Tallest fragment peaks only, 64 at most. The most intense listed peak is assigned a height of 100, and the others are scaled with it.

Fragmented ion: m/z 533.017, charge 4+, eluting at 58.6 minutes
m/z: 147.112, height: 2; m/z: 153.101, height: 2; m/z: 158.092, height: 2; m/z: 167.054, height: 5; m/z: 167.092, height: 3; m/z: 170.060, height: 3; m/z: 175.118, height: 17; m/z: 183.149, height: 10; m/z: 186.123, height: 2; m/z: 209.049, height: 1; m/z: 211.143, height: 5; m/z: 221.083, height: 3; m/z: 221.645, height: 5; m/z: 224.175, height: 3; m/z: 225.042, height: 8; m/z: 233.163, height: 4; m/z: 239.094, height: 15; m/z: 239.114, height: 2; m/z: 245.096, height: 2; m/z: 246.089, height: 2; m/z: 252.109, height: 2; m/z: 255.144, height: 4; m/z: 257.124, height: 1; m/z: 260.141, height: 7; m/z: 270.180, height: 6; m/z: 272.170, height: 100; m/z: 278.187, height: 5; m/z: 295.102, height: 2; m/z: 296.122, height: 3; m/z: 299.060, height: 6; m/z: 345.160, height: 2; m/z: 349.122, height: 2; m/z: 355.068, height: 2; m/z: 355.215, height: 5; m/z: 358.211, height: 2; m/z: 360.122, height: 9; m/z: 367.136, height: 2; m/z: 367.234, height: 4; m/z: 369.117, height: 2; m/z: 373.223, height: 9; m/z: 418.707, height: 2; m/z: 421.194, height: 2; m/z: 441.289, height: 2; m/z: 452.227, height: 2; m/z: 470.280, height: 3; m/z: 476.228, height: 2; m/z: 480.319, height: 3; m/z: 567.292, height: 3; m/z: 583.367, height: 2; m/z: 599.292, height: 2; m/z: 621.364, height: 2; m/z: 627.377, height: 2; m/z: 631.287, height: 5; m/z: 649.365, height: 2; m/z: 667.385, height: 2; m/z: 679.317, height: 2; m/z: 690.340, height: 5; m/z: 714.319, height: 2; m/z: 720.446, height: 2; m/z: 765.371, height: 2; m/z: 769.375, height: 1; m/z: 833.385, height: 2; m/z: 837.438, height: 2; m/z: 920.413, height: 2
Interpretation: MKLPIFLDNHSTTPM[Oxidation]DPR
Confidence in the match: very high, 99%
Mods: oxidation on M15
Formula: C93H149N25O28S2
Backbone bonds with an ion: 9 of 17
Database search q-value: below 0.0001
Stretches of unproven order: M1-K2, F6-H10, P14-D16
Interpreted peaks:
ion	m/z
y1-NH3	158.092
y1	175.118
internal LP-CO	183.149
internal LP	211.143
internal PM[Oxidation]	245.096
internal NH	252.109
y2-NH3	255.144
b2	260.141
y2	272.170
b3-H2O	355.215
internal PIF	358.211
internal PM[Oxidation]D	360.122
internal DNH	367.136
b3	373.223
b4	470.280
y5-CH4SO	567.292
b5	583.367
y5	631.287
y6-H2O	714.319
y7	833.385
y8	920.413

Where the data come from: organism=Nitrospira moscoviensis. Conditions of this sample: run type: fraction series; strain: M-1; genome: NZ_CP011801.1; material: cells; medium: NOB mineral salts medium with nitrite; setting: membrane bioreactor, steady state; extract: soluble protein fraction, high pH reversed-phase fractionated; fraction: high pH fraction 6. Cleaved with trypsin. Acquisition instrument: Q Exactive.